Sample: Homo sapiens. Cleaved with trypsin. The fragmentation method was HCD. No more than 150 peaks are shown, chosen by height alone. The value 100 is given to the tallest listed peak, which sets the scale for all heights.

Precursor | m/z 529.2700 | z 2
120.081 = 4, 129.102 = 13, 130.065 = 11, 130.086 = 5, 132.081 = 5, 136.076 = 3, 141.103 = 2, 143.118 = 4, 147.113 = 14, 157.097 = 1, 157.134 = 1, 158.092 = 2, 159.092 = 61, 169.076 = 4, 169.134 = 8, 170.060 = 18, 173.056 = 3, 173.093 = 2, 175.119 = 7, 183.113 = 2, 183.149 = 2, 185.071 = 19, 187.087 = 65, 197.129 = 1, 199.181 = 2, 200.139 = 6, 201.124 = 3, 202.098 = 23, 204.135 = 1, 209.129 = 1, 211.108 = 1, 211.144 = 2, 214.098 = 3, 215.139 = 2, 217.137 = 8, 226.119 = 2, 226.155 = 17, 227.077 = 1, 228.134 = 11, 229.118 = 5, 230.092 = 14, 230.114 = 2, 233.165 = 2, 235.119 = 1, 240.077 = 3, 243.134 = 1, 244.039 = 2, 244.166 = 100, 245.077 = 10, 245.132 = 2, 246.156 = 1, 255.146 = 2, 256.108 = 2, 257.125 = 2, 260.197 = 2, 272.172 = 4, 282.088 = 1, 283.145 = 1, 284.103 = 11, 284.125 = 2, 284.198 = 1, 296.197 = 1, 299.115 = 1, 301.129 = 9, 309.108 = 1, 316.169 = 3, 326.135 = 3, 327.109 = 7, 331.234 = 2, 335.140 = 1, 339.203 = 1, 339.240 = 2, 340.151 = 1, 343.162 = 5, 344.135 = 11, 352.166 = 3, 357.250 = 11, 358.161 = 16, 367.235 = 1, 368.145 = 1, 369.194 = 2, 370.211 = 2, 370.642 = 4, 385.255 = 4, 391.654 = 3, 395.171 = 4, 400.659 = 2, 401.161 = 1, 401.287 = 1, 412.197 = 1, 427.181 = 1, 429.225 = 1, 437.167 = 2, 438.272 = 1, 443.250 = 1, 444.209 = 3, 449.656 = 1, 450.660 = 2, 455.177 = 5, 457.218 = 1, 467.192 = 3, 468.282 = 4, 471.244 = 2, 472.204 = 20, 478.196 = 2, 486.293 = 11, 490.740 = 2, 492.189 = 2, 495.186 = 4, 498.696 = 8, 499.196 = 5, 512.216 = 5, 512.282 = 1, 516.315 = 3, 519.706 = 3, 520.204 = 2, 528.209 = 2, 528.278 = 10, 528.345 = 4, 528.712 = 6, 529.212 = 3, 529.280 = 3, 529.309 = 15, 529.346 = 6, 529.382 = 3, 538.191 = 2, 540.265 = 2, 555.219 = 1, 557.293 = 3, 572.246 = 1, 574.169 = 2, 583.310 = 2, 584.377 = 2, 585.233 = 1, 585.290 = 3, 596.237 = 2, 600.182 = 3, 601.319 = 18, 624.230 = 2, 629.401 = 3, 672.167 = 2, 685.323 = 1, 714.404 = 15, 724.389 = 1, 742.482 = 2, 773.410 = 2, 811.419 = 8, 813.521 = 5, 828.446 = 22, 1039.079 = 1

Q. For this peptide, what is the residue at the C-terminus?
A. Lysine, written K.

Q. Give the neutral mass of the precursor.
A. (m/z − 1.00728) × 2 = 1056.525 Da.

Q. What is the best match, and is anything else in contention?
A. (+43.01)-WNLDELPK - 99%

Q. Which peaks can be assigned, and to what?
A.
129.102,y1-H2O
130.086,y1-NH3
147.113,y1
159.092,Imm-W
183.149,int(LP-CO)
200.139,int(NL-CO)
201.124,int(LD-CO)
202.098,a1
211.144,int(LP)
215.139,int(EL-CO)
226.155,y2-H2O
228.134,int(NL)
229.118,int(LD)
230.092,b1
243.134,int(EL)
244.166,y2
245.077,int(DE)
327.109,b2-NH3
339.240,y3-H2O
340.151,int(LDE-H2O)
343.162,int(NLD)
344.135,b2
357.250,y3
358.161,int(LDE)
429.225,a3
457.218,b3
468.282,y4-H2O
471.244,int(LDEL)
472.204,int(NLDE)
486.293,y4
555.219,b4-NH3
572.246,b4
583.310,y5-H2O
601.319,y5
714.404,y6
811.419,y7-NH3
828.446,y7

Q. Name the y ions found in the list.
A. y1, y2, y3, y4, y5, y6 and y7.

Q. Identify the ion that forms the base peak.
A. What appears at m/z 244.166 is y2, namely the last 2 residues (PK), charge 1+.

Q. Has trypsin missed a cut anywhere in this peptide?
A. None.